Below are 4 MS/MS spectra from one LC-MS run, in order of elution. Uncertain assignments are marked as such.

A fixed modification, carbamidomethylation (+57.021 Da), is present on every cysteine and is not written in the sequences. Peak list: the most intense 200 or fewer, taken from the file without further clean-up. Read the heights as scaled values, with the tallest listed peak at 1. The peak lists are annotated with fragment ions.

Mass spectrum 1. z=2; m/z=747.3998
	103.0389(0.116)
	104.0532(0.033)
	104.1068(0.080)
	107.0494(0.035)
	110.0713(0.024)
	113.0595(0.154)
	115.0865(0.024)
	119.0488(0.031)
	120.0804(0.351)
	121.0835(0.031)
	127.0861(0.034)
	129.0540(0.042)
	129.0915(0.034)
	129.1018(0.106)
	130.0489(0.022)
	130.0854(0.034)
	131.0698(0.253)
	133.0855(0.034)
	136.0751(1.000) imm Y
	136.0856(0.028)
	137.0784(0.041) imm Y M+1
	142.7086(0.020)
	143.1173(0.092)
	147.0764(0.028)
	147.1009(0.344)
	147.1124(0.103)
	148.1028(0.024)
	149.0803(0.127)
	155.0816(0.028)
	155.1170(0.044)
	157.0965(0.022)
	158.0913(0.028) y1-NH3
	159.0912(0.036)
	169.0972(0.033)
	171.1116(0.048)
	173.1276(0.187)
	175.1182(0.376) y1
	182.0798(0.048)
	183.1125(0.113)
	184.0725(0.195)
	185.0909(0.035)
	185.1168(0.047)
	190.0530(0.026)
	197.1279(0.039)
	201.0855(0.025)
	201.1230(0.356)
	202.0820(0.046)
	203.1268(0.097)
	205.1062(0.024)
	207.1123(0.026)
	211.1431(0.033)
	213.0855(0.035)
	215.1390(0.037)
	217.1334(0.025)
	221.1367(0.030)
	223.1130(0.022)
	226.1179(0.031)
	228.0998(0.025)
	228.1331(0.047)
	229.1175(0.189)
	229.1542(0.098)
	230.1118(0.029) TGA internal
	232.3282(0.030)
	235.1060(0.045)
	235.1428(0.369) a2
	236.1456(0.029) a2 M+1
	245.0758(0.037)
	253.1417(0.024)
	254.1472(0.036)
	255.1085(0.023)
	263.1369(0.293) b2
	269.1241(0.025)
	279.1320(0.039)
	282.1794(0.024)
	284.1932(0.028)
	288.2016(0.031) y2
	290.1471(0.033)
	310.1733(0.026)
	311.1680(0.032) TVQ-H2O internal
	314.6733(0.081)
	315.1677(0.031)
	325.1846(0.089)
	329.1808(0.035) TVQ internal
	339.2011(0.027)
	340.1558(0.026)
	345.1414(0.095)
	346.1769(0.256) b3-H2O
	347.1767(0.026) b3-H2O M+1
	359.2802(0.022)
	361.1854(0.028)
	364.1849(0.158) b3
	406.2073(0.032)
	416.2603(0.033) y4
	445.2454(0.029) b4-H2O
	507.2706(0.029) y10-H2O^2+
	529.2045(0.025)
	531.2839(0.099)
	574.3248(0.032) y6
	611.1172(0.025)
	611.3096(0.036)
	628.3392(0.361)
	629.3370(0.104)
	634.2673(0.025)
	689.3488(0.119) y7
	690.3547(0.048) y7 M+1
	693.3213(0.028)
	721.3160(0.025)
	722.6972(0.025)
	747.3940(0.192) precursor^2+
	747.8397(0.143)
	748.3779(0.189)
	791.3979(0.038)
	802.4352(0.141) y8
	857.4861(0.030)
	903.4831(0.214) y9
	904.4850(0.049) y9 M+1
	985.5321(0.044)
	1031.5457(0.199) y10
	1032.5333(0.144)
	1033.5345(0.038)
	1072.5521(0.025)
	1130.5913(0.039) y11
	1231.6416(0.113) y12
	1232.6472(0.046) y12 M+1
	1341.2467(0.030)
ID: YVTVQTIS(fo)GTGALR
Posterior probability: 85%
Theoretical neutral mass: 1492.7886 Da

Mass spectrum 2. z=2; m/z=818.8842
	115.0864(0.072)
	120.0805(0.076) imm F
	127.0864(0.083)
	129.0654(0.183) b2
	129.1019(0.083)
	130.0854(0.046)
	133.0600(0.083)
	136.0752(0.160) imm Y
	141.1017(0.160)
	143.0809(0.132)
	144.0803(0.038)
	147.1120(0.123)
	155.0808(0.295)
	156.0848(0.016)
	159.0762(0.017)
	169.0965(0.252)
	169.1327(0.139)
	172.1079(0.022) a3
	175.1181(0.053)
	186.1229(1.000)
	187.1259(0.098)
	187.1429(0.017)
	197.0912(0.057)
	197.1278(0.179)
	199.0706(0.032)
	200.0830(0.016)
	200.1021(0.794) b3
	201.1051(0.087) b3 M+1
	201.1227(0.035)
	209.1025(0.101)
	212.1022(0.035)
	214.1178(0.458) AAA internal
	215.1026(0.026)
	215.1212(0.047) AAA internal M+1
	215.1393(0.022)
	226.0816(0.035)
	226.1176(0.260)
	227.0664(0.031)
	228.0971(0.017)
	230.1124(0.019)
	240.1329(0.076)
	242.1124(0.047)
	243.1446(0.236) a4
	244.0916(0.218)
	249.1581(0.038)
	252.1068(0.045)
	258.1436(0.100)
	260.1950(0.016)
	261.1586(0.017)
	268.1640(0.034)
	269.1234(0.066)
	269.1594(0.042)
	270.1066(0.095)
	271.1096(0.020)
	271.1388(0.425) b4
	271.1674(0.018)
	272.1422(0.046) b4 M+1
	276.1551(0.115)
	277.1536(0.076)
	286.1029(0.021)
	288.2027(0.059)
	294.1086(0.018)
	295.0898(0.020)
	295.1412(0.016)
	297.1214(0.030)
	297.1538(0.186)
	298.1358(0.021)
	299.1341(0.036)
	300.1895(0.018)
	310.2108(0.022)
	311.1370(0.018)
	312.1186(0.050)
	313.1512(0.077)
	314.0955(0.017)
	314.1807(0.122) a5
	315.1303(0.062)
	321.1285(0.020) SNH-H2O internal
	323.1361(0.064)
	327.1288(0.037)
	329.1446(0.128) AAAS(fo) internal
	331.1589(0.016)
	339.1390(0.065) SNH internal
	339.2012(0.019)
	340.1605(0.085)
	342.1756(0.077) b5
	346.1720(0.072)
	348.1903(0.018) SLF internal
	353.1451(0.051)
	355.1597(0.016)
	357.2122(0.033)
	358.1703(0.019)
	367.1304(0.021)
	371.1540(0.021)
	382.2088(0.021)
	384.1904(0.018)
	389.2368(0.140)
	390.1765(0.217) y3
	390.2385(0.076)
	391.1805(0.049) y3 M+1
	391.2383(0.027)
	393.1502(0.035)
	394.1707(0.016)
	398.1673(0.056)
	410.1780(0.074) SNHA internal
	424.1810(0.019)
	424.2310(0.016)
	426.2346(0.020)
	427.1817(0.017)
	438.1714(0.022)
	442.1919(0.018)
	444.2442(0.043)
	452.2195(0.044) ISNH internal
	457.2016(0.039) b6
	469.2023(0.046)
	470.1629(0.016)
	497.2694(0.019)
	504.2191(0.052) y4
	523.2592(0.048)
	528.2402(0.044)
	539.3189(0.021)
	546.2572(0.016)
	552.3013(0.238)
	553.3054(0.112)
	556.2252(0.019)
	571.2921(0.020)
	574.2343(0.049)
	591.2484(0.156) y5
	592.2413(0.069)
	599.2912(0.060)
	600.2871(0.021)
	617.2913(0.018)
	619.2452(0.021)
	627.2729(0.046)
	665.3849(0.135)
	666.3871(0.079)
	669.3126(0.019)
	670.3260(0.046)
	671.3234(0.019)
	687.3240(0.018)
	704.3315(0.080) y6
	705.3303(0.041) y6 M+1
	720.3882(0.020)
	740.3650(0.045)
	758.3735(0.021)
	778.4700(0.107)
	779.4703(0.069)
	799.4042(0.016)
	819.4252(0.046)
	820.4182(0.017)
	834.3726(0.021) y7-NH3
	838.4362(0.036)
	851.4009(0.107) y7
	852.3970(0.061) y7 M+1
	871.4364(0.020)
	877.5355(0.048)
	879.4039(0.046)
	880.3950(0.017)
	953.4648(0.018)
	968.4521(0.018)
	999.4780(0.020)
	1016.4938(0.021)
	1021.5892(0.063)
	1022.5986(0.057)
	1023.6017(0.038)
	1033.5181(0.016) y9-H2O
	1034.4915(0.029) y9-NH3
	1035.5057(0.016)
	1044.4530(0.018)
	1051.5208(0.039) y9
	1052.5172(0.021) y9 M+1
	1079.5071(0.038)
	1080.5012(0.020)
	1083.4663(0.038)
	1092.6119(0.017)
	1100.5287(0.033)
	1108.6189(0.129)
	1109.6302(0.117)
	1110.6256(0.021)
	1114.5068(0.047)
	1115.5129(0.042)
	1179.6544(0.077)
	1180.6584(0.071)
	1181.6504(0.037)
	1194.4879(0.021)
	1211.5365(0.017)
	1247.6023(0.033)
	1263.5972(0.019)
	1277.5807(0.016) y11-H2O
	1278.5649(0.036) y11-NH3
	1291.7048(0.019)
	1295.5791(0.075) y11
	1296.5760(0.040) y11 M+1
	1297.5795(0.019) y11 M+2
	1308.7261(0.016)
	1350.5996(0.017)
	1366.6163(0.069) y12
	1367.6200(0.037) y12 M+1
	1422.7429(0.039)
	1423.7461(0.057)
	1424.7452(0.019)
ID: AGAAAS(fo)ESLFISNHAY
Posterior probability: 80%
Next best: AGAAASES(fo)LFISNHAY, 5%

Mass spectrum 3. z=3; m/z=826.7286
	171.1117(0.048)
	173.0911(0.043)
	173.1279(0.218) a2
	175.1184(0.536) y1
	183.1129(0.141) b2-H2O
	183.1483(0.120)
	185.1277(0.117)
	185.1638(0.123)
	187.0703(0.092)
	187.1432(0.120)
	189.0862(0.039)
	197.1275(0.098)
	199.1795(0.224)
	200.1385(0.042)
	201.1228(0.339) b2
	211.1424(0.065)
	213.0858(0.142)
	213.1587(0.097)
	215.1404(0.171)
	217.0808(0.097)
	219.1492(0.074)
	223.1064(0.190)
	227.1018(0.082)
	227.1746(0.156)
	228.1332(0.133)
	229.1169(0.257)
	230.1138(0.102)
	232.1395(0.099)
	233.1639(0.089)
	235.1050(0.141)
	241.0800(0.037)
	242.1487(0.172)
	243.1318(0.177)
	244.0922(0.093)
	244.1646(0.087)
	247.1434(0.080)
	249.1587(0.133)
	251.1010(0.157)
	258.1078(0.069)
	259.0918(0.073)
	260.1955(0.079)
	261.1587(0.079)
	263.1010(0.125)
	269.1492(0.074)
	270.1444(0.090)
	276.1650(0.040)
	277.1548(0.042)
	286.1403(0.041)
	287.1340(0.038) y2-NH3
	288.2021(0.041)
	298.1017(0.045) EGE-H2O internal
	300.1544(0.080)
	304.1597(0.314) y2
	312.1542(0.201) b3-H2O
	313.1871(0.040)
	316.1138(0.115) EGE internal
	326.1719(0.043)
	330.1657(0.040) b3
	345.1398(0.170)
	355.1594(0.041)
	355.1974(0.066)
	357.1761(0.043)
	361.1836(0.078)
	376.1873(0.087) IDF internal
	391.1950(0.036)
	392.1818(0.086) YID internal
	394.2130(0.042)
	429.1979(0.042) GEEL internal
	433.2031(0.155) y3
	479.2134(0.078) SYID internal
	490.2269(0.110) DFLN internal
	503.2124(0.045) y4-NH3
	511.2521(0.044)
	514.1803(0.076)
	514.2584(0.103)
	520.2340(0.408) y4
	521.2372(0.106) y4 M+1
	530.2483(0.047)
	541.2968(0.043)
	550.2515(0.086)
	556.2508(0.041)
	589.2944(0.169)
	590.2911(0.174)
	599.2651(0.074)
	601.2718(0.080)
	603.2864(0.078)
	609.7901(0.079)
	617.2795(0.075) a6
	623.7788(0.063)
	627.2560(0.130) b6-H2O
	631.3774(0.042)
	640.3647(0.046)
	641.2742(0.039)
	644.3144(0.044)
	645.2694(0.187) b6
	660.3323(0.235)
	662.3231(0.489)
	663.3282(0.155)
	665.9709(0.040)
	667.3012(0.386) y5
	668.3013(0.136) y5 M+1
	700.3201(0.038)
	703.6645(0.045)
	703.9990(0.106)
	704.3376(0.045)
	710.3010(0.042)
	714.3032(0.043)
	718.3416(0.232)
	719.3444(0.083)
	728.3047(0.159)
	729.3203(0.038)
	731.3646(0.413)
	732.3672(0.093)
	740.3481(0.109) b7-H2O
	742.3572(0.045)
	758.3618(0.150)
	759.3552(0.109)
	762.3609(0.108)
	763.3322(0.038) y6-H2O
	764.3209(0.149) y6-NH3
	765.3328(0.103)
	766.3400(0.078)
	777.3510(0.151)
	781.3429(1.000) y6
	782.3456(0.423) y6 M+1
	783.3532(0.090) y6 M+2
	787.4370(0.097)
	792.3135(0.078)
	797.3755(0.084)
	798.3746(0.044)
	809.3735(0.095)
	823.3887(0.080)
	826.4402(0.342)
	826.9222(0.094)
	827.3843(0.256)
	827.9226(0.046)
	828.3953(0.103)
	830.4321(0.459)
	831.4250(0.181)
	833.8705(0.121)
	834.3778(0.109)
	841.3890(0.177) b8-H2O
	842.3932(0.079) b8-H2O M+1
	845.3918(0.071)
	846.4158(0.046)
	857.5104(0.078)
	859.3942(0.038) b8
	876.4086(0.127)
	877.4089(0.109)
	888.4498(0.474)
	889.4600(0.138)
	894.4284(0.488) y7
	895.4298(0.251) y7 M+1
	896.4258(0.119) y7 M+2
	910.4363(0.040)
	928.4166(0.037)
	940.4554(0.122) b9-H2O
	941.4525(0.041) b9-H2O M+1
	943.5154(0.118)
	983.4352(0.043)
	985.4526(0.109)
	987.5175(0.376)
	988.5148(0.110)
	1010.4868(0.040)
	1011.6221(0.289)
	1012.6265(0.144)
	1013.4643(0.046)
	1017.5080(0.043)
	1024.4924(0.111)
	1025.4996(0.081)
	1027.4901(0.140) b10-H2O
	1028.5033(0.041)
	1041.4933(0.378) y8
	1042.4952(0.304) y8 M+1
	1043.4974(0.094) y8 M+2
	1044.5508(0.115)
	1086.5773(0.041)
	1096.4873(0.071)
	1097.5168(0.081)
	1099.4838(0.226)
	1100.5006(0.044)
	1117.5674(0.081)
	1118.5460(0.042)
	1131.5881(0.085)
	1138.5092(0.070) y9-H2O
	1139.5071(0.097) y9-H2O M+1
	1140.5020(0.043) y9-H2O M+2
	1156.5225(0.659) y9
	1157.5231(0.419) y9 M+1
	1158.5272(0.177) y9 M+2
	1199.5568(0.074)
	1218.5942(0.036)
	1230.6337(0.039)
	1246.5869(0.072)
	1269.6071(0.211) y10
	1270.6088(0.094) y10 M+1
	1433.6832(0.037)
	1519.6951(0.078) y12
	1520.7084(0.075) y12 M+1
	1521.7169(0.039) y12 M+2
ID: ISEGEELTVSYIDFLNFSEER isolated at M+1
Posterior probability: 99%
Theoretical neutral mass: 2476.1646 Da

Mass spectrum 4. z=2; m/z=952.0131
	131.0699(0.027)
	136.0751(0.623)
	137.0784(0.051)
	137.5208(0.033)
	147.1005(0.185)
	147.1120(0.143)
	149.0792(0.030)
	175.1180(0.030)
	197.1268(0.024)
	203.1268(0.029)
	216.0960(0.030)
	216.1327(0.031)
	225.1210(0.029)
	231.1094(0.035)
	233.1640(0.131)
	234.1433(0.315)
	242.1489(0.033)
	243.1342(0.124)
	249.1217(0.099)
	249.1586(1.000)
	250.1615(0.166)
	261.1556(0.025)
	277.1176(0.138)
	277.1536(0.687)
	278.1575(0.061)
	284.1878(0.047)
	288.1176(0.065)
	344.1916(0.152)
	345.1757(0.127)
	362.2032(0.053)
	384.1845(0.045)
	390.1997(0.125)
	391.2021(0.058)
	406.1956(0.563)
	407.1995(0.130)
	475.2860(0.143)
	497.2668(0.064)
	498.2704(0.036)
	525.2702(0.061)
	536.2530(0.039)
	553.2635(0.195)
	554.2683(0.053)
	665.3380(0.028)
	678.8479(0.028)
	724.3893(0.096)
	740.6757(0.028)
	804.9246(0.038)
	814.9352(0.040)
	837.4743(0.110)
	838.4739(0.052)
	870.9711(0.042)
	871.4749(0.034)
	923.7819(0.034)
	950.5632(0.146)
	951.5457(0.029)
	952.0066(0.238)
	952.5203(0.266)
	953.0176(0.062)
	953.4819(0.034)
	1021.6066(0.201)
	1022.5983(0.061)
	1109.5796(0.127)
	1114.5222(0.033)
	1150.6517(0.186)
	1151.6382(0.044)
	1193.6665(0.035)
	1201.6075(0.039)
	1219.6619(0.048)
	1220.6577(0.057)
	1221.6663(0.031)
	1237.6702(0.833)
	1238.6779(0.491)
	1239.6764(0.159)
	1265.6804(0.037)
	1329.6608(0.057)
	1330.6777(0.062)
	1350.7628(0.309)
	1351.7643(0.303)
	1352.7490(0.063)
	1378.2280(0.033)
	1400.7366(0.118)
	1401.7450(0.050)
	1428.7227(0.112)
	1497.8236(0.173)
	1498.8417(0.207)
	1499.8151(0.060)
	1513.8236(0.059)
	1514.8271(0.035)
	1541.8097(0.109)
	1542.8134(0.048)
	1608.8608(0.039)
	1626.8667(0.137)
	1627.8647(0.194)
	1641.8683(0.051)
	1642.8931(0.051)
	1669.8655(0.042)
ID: unidentified

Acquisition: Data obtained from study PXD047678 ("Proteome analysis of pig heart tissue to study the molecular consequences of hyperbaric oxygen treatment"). Sampled organism(s): Sus scrofa domesticus. Conditions of this sample: material: heart tissue (left ventricle); treatment: control (normobaric ventilation); extract: Triton X-100 insoluble pellet (myofilaments). Digested with trypsin. The instrument in this experiment was Q Exactive; ions were fragmented by HCD.